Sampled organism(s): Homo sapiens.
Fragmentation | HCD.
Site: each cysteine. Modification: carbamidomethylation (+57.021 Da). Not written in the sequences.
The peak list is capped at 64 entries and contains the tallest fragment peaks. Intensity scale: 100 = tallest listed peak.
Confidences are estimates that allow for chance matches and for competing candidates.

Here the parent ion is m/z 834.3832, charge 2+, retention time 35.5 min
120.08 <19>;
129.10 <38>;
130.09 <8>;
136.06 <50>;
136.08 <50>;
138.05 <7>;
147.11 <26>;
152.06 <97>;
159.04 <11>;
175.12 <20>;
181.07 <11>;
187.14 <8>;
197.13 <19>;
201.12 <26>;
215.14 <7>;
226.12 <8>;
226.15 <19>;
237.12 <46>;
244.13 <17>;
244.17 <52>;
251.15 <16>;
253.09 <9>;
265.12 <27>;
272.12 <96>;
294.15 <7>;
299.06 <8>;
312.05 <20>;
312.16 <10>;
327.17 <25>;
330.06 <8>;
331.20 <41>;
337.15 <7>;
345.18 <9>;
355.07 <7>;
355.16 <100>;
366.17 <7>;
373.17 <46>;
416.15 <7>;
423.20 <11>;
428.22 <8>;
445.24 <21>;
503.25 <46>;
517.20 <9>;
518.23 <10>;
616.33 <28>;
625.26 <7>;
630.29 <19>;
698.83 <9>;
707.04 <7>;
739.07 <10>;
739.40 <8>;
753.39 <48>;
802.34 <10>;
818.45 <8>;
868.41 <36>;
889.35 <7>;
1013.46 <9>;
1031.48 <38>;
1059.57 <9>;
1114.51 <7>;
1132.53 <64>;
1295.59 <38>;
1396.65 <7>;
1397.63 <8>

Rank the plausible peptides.
(carb)-DLTYTYDHLGDSPK, probability 99%

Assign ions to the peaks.
y1-18 129.10, y1-17 130.09, immonium Y 136.08, y1 147.11, b1 159.04, internal LT-28 187.14, internal LT-18 197.13, internal LT 215.14, y2-18 226.15, internal TY-28 237.12, a2 244.13, y2 244.17, internal HL 251.15, internal DH 253.09, internal TY 265.12, b2 272.12, y3 331.20, a3 345.18, b3-18 355.16, internal DHL 366.17, b3 373.17, internal YDH 416.15, internal DHLG 423.20, y4-18 428.22, y5 503.25, internal TYDH 517.20, b4-18 518.23, y6 616.33, y12^2 698.83, y7 753.39, y8 868.41, y9-18 1013.46, y9 1031.48, y10-18 1114.51, y10 1132.53, y11 1295.59, y12 1396.65

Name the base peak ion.
m/z 355.16 is b3-18: the first 3 residues (DLT), charge 1+ after loss of water.